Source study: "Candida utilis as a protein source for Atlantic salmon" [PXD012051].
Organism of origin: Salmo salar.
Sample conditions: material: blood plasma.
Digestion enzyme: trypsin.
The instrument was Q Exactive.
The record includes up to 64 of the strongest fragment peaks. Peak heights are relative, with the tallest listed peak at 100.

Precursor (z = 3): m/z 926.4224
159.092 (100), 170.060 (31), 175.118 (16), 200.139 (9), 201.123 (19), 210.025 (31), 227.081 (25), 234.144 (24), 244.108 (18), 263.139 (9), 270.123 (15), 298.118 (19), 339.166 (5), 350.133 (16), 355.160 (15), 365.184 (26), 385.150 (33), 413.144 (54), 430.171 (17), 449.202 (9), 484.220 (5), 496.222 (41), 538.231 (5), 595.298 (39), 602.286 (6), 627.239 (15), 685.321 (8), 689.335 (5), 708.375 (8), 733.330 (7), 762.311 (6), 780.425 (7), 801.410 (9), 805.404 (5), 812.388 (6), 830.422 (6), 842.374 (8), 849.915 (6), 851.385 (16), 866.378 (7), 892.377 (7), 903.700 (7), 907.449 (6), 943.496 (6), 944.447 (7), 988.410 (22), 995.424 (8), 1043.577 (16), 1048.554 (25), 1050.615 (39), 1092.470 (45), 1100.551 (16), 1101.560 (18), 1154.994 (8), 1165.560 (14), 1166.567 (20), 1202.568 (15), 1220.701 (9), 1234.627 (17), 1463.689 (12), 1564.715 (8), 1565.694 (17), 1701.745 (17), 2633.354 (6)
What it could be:
  WGADVDAYVVHTNYDEYAIVMMSK | 0.90
Modified residues: none
Chemical formula: C125H181N29O39S2
Calculated mass: 2776.2513 Da
Intensity explained: 34%
Backbone bonds with an ion: 9 of 23
Species: Salmo salar
Observed mass: 2776.245 Da
Order not shown by the fragments: W1-G2, A3-D4, V5-V10, T12-A18, S23-K24
Peak assignments: 234.144 -> y2, 365.184 -> y3, 496.222 -> y4, 595.298 -> y5, 708.375 -> y6, 1564.715 -> y13, 1701.745 -> y14, 851.385 -> y14^2, 244.108 -> b2, 430.171 -> b4, 842.374 -> y14-H2O^2, 1165.560 -> y20-H2O^2, 350.133 -> internal DAY, 449.202 -> internal VDAY, 159.092 -> imm. W